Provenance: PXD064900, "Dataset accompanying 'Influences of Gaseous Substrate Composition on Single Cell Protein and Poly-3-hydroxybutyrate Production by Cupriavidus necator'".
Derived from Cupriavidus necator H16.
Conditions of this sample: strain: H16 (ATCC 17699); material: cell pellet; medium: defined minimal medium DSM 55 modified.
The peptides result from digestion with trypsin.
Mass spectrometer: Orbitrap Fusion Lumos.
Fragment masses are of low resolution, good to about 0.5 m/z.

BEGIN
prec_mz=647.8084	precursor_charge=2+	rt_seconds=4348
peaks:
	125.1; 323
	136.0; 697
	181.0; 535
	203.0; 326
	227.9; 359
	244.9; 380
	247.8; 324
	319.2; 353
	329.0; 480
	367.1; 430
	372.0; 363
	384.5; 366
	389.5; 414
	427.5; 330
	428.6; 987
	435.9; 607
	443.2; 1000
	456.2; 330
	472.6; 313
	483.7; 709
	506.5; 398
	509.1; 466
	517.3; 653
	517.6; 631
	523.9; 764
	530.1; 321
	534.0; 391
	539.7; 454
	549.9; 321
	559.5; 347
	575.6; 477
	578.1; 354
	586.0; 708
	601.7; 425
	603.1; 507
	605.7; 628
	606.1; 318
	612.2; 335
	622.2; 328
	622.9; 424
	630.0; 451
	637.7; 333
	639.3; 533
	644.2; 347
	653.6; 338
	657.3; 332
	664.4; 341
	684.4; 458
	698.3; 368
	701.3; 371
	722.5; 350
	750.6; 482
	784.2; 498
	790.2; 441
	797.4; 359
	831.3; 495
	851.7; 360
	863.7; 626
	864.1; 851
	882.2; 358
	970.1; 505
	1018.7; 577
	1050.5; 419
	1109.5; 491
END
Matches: {"M(ox)PGEYGNELLR": "90%"}
Mods: oxidation on M1
Elemental formula: C55H87N15O19S
Theoretical neutral mass: 1293.6023 Da
Share of listed intensity explained: 7%
Cleavages seen: 3 of 10
Protein match: Response regulator (H16_A3117, Q0K729)
Neutral mass: 1293.602 Da
Matched peaks:
ion	m/z
y(5)+	644.2
y(6)+	701.3
y(9)+	1050.5
b(2)+	244.9
Y immonium	136.0